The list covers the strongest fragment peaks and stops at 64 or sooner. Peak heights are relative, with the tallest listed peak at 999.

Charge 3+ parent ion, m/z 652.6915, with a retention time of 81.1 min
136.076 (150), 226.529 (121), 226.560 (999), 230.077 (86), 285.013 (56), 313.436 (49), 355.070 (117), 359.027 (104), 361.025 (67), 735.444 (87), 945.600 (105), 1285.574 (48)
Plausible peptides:
  NDIGTALYYPLPLHLQK (0.60)
Observed mass: 1955.053 Da
Peak labels: 735.44: y6 | 945.60: y8 | 230.08: b2 | 136.08: Imm-Y

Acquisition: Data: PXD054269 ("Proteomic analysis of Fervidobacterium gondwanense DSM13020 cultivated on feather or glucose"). Sample organism: Fervidobacterium gondwanense DSM 13020. Experimental condition: strain: DSM 13020; genome: CP126501. The peptides result from digestion with trypsin. Analysis was carried out on Orbitrap Exploris 480.